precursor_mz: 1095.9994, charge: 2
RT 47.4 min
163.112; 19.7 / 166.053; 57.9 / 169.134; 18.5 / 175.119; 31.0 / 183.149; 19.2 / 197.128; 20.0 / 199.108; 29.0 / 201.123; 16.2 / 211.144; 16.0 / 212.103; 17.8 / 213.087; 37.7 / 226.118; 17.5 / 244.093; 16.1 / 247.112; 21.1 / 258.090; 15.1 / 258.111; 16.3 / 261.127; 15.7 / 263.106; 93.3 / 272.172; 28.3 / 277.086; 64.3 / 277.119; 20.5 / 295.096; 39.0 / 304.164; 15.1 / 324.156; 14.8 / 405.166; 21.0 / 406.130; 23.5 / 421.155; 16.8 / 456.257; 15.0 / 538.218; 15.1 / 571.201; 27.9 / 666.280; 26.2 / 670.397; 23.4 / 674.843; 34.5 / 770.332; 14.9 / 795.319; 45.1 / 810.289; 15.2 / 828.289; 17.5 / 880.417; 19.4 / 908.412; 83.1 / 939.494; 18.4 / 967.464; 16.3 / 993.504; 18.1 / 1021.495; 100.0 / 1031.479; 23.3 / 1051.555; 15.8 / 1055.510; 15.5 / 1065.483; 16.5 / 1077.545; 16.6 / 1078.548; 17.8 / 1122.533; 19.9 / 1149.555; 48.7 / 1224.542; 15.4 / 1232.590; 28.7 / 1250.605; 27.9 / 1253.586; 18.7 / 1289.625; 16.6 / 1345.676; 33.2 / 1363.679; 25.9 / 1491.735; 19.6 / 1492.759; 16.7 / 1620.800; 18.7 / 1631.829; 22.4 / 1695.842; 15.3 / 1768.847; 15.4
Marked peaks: 166.053 y1 +M(+15.99); 295.096 y2 +E; 571.201 y4 +FE; 538.218 b5; 666.280 b6 +Q; 795.319 b7 +E; 908.412 b8 +L; 1021.495 b9 +I; 1149.555 b10 +Q; 1250.605 b11 +T; 1363.679 b12 +I; 1491.735 b13 +Q; 1620.800 b14 +E; 277.086 y2-H2O; 406.130 y3-H2O; 810.289 y6-H2O; 1232.590 b11-H2O; 1345.676 b12-H2O; 880.417 a8; 993.504 a9; 277.119 internal EF
Candidate: HAEAEQELIQTIQEFEEM(+15.99)
Reliability: 99%
Close rivals: none
PTMs: oxidation on M18
Matched intensity: 46%
Bond coverage: 12 of 17
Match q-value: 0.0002
Source protein: Tropomyosin (pdam_00000814, A0A3M6TVI2)
Residues: 225-242
Measured neutral mass: 2189.984 Da

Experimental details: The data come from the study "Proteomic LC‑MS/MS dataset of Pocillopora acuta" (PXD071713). Source species: Pocillopora acuta. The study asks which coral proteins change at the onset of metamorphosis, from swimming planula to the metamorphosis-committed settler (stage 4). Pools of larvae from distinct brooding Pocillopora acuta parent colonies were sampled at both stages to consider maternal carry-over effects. Sample details: material: whole larvae (pool of 10); time: stage 4 settler. For digestion, trypsin was used. Fragmentation by HCD; spectra measured on Q Exactive HF.